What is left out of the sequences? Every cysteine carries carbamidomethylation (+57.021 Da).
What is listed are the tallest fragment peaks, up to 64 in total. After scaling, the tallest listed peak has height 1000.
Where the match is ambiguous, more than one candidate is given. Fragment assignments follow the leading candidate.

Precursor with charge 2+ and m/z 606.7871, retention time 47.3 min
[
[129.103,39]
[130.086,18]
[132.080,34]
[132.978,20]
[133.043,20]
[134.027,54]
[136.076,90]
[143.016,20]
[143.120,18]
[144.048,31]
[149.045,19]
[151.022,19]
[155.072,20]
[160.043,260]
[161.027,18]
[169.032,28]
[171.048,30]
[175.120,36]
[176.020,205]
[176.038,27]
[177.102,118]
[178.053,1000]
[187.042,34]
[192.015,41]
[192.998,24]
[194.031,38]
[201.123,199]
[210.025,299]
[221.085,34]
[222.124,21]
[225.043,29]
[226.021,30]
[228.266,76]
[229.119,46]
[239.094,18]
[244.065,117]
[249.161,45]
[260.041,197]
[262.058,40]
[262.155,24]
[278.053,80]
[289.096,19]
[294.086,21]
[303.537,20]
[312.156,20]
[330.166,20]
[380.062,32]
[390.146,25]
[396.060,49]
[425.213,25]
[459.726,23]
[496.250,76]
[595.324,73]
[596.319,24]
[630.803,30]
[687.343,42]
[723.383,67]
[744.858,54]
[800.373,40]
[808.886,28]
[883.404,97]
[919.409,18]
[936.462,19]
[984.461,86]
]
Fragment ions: [(175.12, "y1+ +R"), (262.16, "y2+ +S"), (425.21, "y3+ +Y"), (496.25, "y4+ +A"), (595.32, "y5+ +V"), (723.38, "y6+ +Q"), (883.40, "y7+ +C"), (984.46, "y8+ +T"), (229.12, "b2+ +DI"), (330.17, "b3+ +T"), (312.16, "b3-H2O+"), (201.12, "a2+"), (133.04, "imm C(cam)"), (136.08, "imm Y")]
Interpretation: DITCQVAYSR
Reliability: near certain, 99%
Molecular formula: C50H81N15O18S
Error: -0.7 ppm
Explained intensity: 20%
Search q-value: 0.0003
Measured neutral mass: 1211.560 Da
Residues whose order the peaks leave open: D1-I2

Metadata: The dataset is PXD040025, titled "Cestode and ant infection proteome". The sample is from Temnothorax nylanderi. Protease for the digest: trypsin. Instrument and fragmentation method: Q Exactive HF, HCD.